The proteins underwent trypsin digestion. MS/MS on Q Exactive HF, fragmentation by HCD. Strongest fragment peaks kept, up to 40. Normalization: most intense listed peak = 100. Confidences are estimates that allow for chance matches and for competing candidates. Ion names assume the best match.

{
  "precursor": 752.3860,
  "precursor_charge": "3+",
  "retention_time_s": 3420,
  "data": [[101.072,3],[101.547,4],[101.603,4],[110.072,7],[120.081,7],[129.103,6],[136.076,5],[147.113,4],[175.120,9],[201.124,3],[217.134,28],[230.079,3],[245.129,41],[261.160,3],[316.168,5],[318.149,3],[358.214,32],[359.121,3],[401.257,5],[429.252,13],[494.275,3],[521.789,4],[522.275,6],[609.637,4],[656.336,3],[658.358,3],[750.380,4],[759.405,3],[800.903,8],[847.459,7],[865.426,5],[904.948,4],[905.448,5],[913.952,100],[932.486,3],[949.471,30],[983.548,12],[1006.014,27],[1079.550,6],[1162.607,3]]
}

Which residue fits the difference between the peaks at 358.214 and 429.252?
Spacing 71.038 -> alanine (A), residue mass 71.037.

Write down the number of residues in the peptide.
The peptide has 21 residues.

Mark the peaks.
175.120 [y1 +R], 658.358 [y6], 521.789 [y9^2 +RVE], 656.336 [y12^2 +PGD], 750.380 [y14^2 +TS], 800.903 [y15^2 +T], 865.426 [y16^2 +E], 913.952 [y17^2 +P], 949.471 [y18^2 +A], 1006.014 [y19^2 +L], 1079.550 [y20^2 +F], 245.129 [b2 +PF], 358.214 [b3 +L], 429.252 [b4 +A], 904.948 [y17-H2O^2], 217.134 [a2], 401.257 [a4], 261.160 [internal FL], 120.081 [Imm-F], 905.448 [y17-H2O^2 isotope]

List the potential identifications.
PFLAPETTSPGDRVETPVGER
Est. probability: 99%

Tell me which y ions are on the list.
y1, y6, y9, y12, y14, y15, y16, y17, y18, y19 and y20.

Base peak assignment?
The peak at m/z 913.952 comes from y17^2, that is, the last 17 residues (PETTSPGDRVETPVGER), charge 2+.

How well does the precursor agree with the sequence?
m/z calculated: 752.3816. Resulting error: +5.8 ppm.